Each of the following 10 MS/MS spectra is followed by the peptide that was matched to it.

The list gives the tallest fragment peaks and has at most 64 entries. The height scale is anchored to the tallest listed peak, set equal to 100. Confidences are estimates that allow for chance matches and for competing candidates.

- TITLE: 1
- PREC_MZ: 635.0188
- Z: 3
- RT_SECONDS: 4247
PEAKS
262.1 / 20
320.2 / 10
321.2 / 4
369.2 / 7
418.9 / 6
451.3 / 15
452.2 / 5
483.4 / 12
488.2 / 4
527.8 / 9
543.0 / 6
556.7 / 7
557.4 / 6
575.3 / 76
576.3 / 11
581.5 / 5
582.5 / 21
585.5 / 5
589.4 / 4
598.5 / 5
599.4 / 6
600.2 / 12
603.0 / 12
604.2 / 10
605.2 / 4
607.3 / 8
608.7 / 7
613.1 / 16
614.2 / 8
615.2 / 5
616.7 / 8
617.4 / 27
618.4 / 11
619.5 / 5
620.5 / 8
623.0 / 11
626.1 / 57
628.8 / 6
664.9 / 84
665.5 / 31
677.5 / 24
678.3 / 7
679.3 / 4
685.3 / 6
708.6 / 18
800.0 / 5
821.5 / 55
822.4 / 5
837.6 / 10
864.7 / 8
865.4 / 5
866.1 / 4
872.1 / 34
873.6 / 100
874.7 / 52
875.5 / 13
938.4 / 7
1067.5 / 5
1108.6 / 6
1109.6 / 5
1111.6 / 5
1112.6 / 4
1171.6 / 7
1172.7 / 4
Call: (tmtpro)-K(tmtpro)VEFTDSPESR
Reliability: confident, 99%
Error: +0.1 ppm | From protein: Pituitary homeobox 2 (PITX2, Q99697) | Protein positions: 34-44
Labelled peaks: 262.1 y2 | 369.2 b1^2 | 418.9 b2^2 | 483.4 b3^2 | 488.2 y4 | 575.3 y5 | 576.3 y5+i | 664.9 b6^2 | 708.6 b7^2 | 821.5 b9^2 | 938.4 y8 | 1067.5 y9

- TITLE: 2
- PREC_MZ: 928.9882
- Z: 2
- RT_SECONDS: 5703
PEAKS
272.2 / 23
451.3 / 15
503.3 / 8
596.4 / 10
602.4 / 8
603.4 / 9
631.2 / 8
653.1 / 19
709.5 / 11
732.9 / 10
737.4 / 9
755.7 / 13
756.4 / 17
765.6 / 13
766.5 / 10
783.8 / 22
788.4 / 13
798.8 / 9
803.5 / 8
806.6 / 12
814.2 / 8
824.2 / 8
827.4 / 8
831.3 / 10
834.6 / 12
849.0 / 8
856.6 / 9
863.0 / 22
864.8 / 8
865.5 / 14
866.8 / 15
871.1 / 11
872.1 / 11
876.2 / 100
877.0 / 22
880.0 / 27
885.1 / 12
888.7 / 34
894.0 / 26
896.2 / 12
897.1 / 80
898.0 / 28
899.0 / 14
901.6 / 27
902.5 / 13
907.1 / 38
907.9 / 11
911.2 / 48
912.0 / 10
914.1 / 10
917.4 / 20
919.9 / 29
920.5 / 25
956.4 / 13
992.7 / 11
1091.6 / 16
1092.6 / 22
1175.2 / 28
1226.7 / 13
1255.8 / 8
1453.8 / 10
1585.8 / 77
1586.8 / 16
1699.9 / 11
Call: (tmtpro)-LNAGQIPLDEDDPR
Reliability: fairly confident, 90%
Error: +1.0 ppm | From protein: Serine/threonine-protein kinase SMG1 (SMG1, Q96Q15) | Protein positions: 1757-1770
Labelled peaks: 272.2 y2 | 603.4 b3 | 631.2 y5 | 788.4 b5 | 901.6 b6 | 902.5 b6+i | 919.9 parent-H2O^2 | 956.4 y8 | 1226.7 b9 | 1453.8 b11-NH3 | 1585.8 b12 | 1586.8 b12+i

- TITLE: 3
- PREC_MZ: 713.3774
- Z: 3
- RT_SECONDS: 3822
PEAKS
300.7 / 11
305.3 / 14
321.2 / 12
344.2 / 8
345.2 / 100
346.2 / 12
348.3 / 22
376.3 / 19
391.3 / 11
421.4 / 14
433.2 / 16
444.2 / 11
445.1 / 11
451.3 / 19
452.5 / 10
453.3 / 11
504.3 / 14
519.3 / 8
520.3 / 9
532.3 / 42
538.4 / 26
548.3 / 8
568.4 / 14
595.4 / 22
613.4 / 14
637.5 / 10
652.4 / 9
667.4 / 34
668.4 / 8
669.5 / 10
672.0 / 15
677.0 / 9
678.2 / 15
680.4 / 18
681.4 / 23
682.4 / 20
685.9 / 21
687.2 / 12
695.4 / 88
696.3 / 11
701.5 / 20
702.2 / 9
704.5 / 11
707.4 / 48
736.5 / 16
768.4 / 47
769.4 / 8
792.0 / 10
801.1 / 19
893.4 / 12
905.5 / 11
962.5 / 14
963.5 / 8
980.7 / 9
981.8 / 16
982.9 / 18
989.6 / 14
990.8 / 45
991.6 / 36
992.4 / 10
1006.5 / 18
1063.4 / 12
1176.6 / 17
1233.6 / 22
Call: (tmtpro)-NEC(cam)GQLGLGHTESK(tmtpro)
Reliability: confident, 99%
Error: +1.0 ppm | From protein: E3 ISG15--protein ligase HERC5 (HERC5, Q9UII4) | Protein positions: 218-231
Labelled peaks: 391.3 a1 | 433.2 y1-H2O | 451.3 y1 | 520.3 a2 or y2-H2O | 532.3 b7^2 | 538.4 y2 | 548.3 b2 | 667.4 y3 | 668.4 y3+i | 677.0 b10-H2O^2 | 680.4 a3 | 685.9 b10^2 | 707.4 parent-H2O^3 | 736.5 b11^2 | 768.4 y4 | 769.4 y4+i | 792.0 b12-H2O^2 | 801.1 b12^2 | 893.4 b5 | 905.5 y5 | 962.5 y6 | 963.5 y6+i | 1006.5 b6 | 1176.6 b8 | 1233.6 b9

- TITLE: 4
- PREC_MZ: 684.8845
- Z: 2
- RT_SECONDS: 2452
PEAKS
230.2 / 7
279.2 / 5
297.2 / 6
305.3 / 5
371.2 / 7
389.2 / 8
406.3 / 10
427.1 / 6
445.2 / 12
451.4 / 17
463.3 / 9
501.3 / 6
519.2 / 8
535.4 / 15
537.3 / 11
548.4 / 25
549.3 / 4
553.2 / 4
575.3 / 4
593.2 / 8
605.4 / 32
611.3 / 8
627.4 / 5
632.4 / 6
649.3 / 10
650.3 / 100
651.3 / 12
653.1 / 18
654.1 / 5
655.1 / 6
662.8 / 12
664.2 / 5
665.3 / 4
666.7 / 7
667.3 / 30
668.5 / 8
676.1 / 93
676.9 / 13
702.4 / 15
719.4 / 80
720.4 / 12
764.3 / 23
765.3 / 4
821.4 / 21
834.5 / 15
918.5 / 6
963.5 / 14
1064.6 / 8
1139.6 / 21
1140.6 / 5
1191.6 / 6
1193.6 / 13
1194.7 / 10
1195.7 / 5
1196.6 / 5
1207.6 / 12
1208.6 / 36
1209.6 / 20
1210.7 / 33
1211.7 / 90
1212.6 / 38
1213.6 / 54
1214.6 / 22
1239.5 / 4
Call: (tmtpro)-TEDNGPK(tmtpro)
Reliability: confident, 99%
Error: +0.2 ppm | From protein: Fidgetin-like protein 1 (FIGNL1, Q6PIW4) | Protein positions: 281-287
Labelled peaks: 406.3 b1 | 451.4 y1 | 535.4 b2 | 548.4 y2 | 549.3 y2+i | 605.4 y3 | 632.4 b3-H2O | 650.3 b3 | 651.3 b3+i | 676.1 parent-H2O^2 | 702.4 y4-NH3 | 719.4 y4 | 720.4 y4+i | 764.3 b4 | 765.3 b4+i | 821.4 b5 | 834.5 y5 | 918.5 b6 | 963.5 y6

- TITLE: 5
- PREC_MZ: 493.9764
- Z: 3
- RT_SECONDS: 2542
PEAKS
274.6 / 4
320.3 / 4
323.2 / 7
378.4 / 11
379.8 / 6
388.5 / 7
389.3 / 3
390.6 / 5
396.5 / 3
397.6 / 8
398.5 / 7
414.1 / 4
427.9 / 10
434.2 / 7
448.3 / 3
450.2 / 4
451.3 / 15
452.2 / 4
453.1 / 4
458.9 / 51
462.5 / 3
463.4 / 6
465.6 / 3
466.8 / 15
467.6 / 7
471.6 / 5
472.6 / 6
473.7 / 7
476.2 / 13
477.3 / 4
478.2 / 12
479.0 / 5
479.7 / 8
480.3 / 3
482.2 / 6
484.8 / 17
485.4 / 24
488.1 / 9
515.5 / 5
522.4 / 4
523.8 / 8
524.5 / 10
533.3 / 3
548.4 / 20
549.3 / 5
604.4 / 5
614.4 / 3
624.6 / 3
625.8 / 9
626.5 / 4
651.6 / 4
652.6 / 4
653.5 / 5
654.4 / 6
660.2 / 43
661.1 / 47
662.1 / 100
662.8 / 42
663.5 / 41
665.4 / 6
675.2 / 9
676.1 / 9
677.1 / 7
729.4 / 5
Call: (tmtpro)-EVAATRPK(tmtpro)
Reliability: fairly confident, 90%
Error: +0.5 ppm | From protein: Melanoma-associated antigen D4 (MAGED4, Q96JG8) | Protein positions: 280-287
Labelled peaks: 451.3 y1 | 452.2 y1+i | 466.8 b6^2 | 488.1 parent-H2O^3 | 533.3 b2 | 548.4 y2 | 549.3 y2+i | 604.4 b3 | 675.2 b4

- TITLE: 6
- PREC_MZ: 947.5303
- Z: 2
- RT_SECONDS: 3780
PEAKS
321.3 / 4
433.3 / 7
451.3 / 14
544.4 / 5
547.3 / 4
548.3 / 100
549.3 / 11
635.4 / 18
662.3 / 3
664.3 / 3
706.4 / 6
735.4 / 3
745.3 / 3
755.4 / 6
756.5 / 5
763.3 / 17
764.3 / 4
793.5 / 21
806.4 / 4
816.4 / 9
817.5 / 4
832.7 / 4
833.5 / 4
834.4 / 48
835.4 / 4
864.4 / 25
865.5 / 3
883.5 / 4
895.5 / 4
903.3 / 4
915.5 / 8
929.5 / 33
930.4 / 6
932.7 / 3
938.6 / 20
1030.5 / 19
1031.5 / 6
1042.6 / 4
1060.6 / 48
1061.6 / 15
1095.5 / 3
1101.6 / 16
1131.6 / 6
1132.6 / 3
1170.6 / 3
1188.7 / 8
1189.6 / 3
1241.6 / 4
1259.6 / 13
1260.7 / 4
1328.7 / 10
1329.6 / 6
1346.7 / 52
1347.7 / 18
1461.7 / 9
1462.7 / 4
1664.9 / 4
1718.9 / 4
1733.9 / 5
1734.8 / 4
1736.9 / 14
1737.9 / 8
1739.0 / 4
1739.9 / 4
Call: (tmtpro)-QDGGTAPVASASPK(tmtpro)
Reliability: confident, 99%
Error: +0.4 ppm | From protein: RNA-binding protein 15 (RBM15, Q96T37) | Protein positions: 770-783
Labelled peaks: 451.3 y1 | 548.3 y2 or b2 | 635.4 y3 | 662.3 b4 | 706.4 y4 | 735.4 a5 | 745.3 b5-H2O | 763.3 b5 | 764.3 b5+i | 793.5 y5 | 806.4 a6 | 816.4 b6-H2O | 834.4 b6 | 835.4 b6+i | 864.4 y6 | 865.5 y6+i | 938.6 parent-H2O^2 | 1030.5 b8 | 1031.5 b8+i | 1042.6 y8-H2O | 1060.6 y8 | 1061.6 y8+i | 1101.6 b9 | 1131.6 y9 | 1132.6 y9+i | 1170.6 b10-H2O | 1188.7 b10 | 1189.6 b10+i | 1241.6 b11-H2O | 1259.6 b11 | 1260.7 b11+i | 1328.7 b12-H2O | 1346.7 y12 | 1347.7 y12+i | 1461.7 y13 | 1462.7 y13+i

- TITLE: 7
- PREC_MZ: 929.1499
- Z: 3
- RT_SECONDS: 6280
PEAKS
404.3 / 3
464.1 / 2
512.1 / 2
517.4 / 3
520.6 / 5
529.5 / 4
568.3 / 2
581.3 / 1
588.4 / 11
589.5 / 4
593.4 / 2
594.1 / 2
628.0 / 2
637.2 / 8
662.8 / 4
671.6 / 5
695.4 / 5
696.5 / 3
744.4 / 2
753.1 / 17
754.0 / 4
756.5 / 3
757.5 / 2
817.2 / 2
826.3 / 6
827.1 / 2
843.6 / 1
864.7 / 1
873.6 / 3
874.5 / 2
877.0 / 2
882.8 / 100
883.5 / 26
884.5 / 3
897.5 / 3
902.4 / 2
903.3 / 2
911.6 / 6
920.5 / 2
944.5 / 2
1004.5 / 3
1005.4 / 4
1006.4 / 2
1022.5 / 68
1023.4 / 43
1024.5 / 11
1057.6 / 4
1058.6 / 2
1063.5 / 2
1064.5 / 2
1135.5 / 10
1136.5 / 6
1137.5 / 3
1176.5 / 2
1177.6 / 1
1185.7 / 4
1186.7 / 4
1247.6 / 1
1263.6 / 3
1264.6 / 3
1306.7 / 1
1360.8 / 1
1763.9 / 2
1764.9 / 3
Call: (tmtpro)-VLAPASTLQSSYQIPTENSM(ox)TAR
Reliability: confident, 99%
Error: -0.4 ppm | From protein: Desmoglein-2 (DSG2, Q14126) | Protein positions: 1050-1072
Labelled peaks: 404.3 b1 | 517.4 b2 | 588.4 b3 | 589.5 b3+i | 637.2 b10^2 | 695.4 y6 | 753.1 b12-H2O^2 | 756.5 b5 | 757.5 b5+i | 817.2 b13-H2O^2 | 843.6 b6 | 873.6 b14-H2O^2 | 882.8 b14^2 | 944.5 b7 | 1004.5 y9-H2O | 1005.4 y9-NH3 | 1006.4 y9-NH3+i | 1022.5 y9 | 1023.4 y9+i | 1057.6 b8 | 1058.6 b8+i | 1135.5 y10 | 1136.5 y10+i | 1185.7 b9 | 1186.7 b9+i | 1263.6 y11 | 1763.9 b14 | 1764.9 b14+i

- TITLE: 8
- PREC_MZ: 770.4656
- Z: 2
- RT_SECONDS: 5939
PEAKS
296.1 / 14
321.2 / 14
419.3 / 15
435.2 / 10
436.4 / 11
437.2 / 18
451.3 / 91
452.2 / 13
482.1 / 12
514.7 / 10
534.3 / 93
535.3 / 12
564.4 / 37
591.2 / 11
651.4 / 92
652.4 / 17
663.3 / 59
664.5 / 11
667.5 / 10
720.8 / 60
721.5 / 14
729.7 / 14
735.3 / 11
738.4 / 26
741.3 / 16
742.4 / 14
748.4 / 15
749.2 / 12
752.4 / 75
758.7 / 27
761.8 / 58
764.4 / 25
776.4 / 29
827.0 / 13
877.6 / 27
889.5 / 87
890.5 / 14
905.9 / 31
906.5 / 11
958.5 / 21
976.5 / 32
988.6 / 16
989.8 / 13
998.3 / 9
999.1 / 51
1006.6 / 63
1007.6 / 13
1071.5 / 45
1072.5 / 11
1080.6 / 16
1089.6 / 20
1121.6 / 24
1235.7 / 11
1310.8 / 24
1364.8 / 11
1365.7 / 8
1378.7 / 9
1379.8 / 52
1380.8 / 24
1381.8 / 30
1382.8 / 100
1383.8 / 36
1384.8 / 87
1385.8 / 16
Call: (tmtpro)-NDEILSLK(tmtpro)
Reliability: confident, 99%
Error: +0.1 ppm | From protein: Hyaluronan mediated motility receptor (HMMR, O75330) | Protein positions: 265-272
Labelled peaks: 419.3 b1 | 451.3 y1 | 452.2 y1+i | 534.3 b2 | 535.3 b2+i | 564.4 y2 | 651.4 y3 | 652.4 y3+i | 663.3 b3 | 664.5 b3+i | 748.4 a4 | 761.8 parent-H2O^2 | 764.4 y4 | 776.4 b4 | 877.6 y5 | 889.5 b5 | 890.5 b5+i | 958.5 b6-H2O | 976.5 b6 | 988.6 y6-H2O | 1006.6 y6 | 1007.6 y6+i | 1089.6 b7 | 1121.6 y7

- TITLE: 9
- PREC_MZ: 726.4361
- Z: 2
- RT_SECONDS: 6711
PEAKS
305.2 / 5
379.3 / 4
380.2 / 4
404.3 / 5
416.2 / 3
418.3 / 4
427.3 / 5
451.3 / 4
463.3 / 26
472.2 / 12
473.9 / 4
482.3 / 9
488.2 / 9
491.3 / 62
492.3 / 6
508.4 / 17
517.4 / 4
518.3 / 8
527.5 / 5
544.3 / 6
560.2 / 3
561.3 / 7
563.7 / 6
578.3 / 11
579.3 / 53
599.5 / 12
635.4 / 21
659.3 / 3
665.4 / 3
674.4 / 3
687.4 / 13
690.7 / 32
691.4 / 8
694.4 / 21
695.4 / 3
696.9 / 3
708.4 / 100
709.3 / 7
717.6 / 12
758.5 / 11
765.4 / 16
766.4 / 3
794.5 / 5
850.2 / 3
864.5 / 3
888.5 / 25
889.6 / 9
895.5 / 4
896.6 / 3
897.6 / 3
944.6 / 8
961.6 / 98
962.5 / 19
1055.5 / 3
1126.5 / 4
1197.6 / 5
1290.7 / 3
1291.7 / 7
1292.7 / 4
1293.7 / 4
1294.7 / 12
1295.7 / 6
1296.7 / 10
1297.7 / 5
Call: (tmtpro)-WPVAWGK(tmtpro)
Reliability: confident, 99%
Error: -0.4 ppm | From protein: Probable helicase with zinc finger domain (HELZ, P42694) | Protein positions: 938-944
Labelled peaks: 451.3 y1 | 463.3 a1 | 491.3 b1 | 492.3 b1+i | 508.4 y2 | 687.4 b3 | 694.4 y3 | 695.4 y3+i | 717.6 parent-H2O^2 | 758.5 b4 | 765.4 y4 | 766.4 y4+i | 864.5 y5 | 944.6 b5 | 961.6 y6 | 962.5 y6+i

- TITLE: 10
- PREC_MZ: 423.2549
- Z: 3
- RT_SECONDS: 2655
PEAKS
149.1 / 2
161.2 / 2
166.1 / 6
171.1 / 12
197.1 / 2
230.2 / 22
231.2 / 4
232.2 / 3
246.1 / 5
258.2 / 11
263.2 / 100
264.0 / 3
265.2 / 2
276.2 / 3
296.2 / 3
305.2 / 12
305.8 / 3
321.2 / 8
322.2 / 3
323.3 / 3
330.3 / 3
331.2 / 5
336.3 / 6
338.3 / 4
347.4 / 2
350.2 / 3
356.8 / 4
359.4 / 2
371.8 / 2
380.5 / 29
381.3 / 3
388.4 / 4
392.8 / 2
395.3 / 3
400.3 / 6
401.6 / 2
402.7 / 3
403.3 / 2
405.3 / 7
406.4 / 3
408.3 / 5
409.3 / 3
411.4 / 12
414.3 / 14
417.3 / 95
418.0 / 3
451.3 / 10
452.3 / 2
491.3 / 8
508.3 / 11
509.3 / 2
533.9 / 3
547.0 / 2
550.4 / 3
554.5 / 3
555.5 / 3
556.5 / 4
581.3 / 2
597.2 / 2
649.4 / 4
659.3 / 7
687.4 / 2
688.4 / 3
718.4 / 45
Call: (tmtpro)-GEPATGK(tmtpro)
Reliability: fairly confident, 85%
Other contenders: something unlisted, doubtful, 15%
Error: -0.0 ppm | From protein: Vesicle-fusing ATPase (NSF, P46459) | Protein positions: 162-168
Labelled peaks: 305.2 y3^2 | 321.2 b4-H2O^2 | 380.5 b5^2 or y5-H2O^2 | 417.3 parent-H2O^3 | 451.3 y1 | 452.3 y1+i | 508.3 y2 | 509.3 y2+i | 659.3 b4

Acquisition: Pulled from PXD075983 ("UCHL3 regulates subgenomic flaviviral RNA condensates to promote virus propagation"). Derived from Homo sapiens. The study asks which host proteins associate with Zika virus subgenomic flaviviral RNA (sfRNA) during infection. HEK293 cells expressing a BoxB-tagged sfRNA or a control RNA motif together with the BASU biotin ligase were infected with Zika virus or mock-infected, and biotinylated proteins were captured on streptavidin and quantified by isobaric-labelled LC-MS/MS. Recorded for this sample: strain: HEK293; material: streptavidin pulldown of cell lysate; extract: biotinylated proteins (BASU proximity labelling, streptavidin enrichment); mixed conditions: ZIKV sfRNA-BoxB or control RNA motif, Zika virus or mock infection. Enzyme: trypsin. Acquisition details: instrument Q Exactive HF, fragmentation CID. Fragment tolerance: 0.5 m/z.